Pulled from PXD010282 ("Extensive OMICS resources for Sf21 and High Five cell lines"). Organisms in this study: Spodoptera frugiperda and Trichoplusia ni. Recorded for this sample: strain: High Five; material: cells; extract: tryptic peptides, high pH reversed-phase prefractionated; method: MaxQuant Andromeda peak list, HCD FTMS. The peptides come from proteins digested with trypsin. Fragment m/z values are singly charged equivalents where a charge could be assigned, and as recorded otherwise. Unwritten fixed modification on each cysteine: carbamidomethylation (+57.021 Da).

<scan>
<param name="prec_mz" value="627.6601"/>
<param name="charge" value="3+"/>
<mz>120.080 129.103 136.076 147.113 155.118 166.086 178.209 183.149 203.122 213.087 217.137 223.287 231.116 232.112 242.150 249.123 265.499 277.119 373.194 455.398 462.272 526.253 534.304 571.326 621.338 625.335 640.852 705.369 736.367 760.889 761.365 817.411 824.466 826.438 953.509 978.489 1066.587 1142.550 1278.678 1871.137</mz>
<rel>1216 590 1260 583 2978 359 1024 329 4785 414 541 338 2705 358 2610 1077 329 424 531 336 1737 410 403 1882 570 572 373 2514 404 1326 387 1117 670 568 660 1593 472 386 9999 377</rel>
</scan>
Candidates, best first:
  VMLQMPDLEAKYPAFK	99%
Modifications: none
Monoisotopic mass: 1879.9576 Da
Explained intensity: 66%
Bonds covered: 9 of 15
Protein: glutathione transferase (LOC113497263, A0A7E5VWQ0)
Species: Trichoplusia ni
Residues whose order the peaks leave open: V1-M2, L3-Q4, P6-D7, A10-K11, P13-F15
Assigned peaks: 120.080 (F immonium), 129.103 (y1-H2O), 136.076 (Y immonium), 147.113 (y1), 203.122 (a2), 213.087 (int(PD)), 231.116 (b2), 242.150 (int(LQ)), 462.272 (y4), 526.253 (int(PDLEA)), 625.335 (y5), 705.369 (y12^2+), 817.411 (y14-NH3^2+), 824.466 (y7), 953.509 (y8), 1066.587 (y9), 1278.678 (y11)